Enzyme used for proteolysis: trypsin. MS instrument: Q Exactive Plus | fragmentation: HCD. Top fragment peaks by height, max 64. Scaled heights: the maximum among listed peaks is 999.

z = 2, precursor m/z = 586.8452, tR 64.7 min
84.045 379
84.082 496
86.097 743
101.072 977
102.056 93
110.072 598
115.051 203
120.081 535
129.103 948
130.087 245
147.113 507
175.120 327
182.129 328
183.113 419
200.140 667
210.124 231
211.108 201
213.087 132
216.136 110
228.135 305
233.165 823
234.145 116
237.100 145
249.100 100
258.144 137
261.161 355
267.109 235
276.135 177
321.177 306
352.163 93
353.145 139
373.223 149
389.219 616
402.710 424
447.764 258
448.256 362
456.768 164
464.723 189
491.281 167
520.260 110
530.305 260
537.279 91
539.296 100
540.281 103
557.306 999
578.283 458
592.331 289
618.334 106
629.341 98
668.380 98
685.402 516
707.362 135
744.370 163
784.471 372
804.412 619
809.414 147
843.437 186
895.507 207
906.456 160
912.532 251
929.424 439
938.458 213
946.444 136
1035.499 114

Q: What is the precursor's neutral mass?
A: The m/z less the proton mass (1.00728), all multiplied by 2, is 1171.676 Da.

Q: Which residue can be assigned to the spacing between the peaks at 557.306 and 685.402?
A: The gap amounts to 128.096; the matching residue is lysine (K) at residue mass 128.095.

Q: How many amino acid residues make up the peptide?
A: 10 amino acid residues.

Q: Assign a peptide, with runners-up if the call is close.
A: LFQVKPANQK - 99%

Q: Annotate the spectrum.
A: imm. Q-17 = 84.045; imm. K-17 = 84.082; imm. L/I = 86.097; imm. Q = 101.072; imm. F = 120.081; y(1)-18 = 129.103; y(1)-17 = 130.087; y(1) = 147.113; a(2) = 233.165; y(2)-17 = 258.144; b(2) = 261.161; b(3) = 389.219; y(8)-17(2+) = 448.256; y(8)(2+) = 456.768; y(9)(2+) = 530.305; y(5)-17 = 540.281; y(5) = 557.306; y(6)-17 = 668.380; y(6) = 685.402; b(7) = 784.471; y(8)-17 = 895.507; y(8) = 912.532

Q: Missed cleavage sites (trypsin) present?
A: None present.

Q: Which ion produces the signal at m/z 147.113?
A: mz=147.113; ion=y(1); description=the last residue (K), charge 1+